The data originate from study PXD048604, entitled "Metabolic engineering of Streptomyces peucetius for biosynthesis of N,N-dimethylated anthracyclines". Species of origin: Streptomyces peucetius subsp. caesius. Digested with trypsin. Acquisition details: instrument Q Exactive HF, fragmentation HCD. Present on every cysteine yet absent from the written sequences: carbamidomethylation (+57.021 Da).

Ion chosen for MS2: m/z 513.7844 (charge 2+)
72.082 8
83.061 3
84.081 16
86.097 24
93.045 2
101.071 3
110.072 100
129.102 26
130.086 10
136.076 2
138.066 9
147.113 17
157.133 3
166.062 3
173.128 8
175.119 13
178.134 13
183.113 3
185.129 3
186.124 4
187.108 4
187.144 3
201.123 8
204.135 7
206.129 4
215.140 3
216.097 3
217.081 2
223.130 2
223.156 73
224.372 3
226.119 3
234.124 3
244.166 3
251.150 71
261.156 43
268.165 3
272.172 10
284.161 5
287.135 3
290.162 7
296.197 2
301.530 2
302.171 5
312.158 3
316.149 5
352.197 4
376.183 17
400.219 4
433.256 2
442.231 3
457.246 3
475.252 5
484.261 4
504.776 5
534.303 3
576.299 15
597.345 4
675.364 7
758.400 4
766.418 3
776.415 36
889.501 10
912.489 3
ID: HLTVTVDGGK - almost certain
Modified residues: none
Calculated monoisotopic mass: 1025.5506 Da
Share of listed intensity explained: 81%
Cleavages seen: 9 of 9
Protein: FHA domain-containing protein (OGH68_07845, A0ABY6I339)
Location: 291-300
Measured neutral mass: 1025.554 Da
Order not shown by the fragments: none
Ions assigned:
mz,ion
147.113,y1
204.135,y2
261.156,y3
376.183,y4
475.252,y5
576.299,y6
675.364,y7
776.415,y8
889.501,y9
251.150,b2
352.197,b3
129.102,y1-H2O
130.086,y1-NH3
186.124,y2-H2O
187.108,y2-NH3
457.246,y5-H2O
758.400,y8-H2O
433.256,b4-H2O
534.303,b5-H2O
223.156,a2
504.776,precursor-H2O++
173.128,int TV-CO
183.113,int TV-H2O
187.144,int LT-CO
201.123,int TV
215.140,int LT
284.161,int TVT-H2O
302.171,int TVT
316.149,int TVD
72.082,V immonium
84.081,K-NH3 immonium
86.097,L/I immonium
110.072,H immonium